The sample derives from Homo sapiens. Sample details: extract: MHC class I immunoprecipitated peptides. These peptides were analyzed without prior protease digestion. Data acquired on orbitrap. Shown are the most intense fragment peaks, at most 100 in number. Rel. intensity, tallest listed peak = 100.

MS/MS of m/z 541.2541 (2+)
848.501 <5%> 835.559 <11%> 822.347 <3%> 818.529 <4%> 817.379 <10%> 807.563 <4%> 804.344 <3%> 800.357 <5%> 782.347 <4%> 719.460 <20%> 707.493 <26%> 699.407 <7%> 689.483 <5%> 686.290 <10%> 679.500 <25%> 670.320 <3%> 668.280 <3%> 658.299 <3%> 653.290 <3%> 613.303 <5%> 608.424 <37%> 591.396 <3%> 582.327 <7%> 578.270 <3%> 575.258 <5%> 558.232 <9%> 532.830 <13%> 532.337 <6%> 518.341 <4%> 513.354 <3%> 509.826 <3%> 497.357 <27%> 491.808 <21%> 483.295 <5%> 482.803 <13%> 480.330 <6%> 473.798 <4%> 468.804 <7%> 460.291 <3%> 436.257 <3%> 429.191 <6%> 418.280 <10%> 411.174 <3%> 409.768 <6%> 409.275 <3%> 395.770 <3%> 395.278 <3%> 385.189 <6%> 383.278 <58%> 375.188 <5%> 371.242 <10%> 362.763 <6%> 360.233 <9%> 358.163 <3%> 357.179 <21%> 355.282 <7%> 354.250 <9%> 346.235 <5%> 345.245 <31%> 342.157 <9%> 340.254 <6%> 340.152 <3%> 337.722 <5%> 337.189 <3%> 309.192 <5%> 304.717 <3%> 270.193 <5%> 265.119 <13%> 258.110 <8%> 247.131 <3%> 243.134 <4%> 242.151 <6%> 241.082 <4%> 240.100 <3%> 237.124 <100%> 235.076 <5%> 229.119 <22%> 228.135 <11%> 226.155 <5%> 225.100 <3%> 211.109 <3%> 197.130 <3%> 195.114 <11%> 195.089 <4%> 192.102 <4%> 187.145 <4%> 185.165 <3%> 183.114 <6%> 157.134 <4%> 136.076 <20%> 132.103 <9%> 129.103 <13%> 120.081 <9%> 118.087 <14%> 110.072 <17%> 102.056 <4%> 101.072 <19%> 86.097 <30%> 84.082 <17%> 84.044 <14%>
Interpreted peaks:
* 84.04 = imm E-H2O
* 86.10 = imm L/I
* 101.07 = imm Q
* 102.06 = imm E
* 110.07 = imm H
* 120.08 = imm F
* 132.10 = y1
* 136.08 = imm Y
* 237.12 = a2
* 242.15 = y2-H2O
* 243.13 = y2-NH3
* 265.12 = b2
* 342.16 = internal FGH
* 429.19 = internal FGHS
* 613.30 = y5
* 653.29 = y6-NH3
* 670.32 = y6
* 800.36 = y7-NH3
* 804.34 = b7-H2O
* 817.38 = y7
* 822.35 = b7
Assignment: TYFGHSEQI
Probability: 0.98
Monoisotopic mass: 1080.4876 Da
Cleavages seen: 5 of 8
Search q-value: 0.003
From protein: Transmembrane protein 106B (TMEM106B, Q9NUM4)
Protein's organism: Homo sapiens
Observed mass: 1080.494 Da
Order taken from the database: T1-Y2, H5-E7